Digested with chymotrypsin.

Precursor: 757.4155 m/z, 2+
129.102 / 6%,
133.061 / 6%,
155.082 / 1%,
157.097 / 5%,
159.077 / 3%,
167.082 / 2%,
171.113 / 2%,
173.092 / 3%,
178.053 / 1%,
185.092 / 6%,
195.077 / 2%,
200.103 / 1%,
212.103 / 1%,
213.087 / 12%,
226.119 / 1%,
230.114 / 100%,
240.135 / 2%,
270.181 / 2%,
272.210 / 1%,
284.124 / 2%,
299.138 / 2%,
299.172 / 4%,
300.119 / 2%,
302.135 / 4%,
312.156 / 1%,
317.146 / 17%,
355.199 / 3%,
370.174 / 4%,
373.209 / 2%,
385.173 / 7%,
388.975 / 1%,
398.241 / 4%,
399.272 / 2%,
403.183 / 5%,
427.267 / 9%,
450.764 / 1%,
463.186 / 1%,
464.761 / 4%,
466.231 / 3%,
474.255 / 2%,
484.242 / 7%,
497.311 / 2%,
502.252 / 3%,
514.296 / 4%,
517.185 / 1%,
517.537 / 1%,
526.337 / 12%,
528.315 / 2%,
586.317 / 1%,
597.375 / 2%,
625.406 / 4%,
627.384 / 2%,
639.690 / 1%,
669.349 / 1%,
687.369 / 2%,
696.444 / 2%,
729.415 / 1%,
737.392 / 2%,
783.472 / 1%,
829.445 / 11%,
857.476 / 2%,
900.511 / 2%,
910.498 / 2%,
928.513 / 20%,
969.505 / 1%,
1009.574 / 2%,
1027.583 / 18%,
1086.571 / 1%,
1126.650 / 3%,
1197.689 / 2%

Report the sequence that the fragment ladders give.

Taking the precursor at m/z 757.4155 with its charge of 2+, we get a neutral mass of 1512.816 Da.

y ions read from the C-terminal end; the starting point is water plus a proton (19.018):
y1 133.061: +114.043 = N
y2 230.114: +97.053 = P
y3 317.146: +87.032 = S
y 586.317: +269.171 = possibly L/I + R (order not shown)
Between the last y ion and the whole peptide (MH+): 927.51 = unidentified residues

In the b series, reading runs from the N-terminus and begins at a proton (1.007):
b2 173.092: +172.085 = possibly A + T (order not shown)
b3 302.135: +129.043 = E
b4 403.183: +101.048 = T
b5 502.252: +99.069 = V
b7 687.369: +185.117 = possibly G + K (order not shown)
b9 829.445: +142.076 = possibly A + A
b10 928.513: +99.068 = V
b11 1027.583: +99.070 = V
b12 1126.650: +99.067 = V
b13 1197.689: +71.039 = A
How far from the last b ion to MH+ minus water? 298.12 = unidentified residues

What the steps support is [gap 172.085]ETV[gap 185.117][gap 142.076]VVVASPN; they leave the rest open.

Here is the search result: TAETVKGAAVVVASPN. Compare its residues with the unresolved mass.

The gap of 172.085 is TA, calculated 172.085.
The gap of 185.117 is KG, calculated 185.116.
The gap of 142.076 is AA, calculated 142.074.
The whole peptide comes to 1512.815 Da, against 1512.816 measured.

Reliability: 0.99
Peak annotations: {"y1": 133.061, "y2": 230.114, "y3": 317.146, "y6": 586.317, "b2": 173.092, "b3": 302.135, "b4": 403.183, "b5": 502.252, "b7": 687.369, "b9": 829.445, "b10": 928.513, "b10++": 464.761, "b11": 1027.583, "b11++": 514.296, "b12": 1126.650, "b13": 1197.689, "y2-H2O": 212.103, "y2-NH3": 213.087, "y3-H2O": 299.138, "y3-NH3": 300.119, "y4-H2O": 370.174, "b2-H2O": 155.082, "b3-H2O": 284.124, "b4-H2O": 385.173, "b5-H2O": 484.242, "b10-H2O": 910.498, "b11-H2O": 1009.574, "a5": 474.255, "a10": 900.511, "internal SP-CO": 157.097, "internal AS": 159.077, "internal SP-H2O": 167.082, "internal AV": 171.113, "internal SP": 185.092, "internal GAA": 200.103, "internal AVV": 270.181, "internal GAAV": 299.172, "internal VASP": 355.199}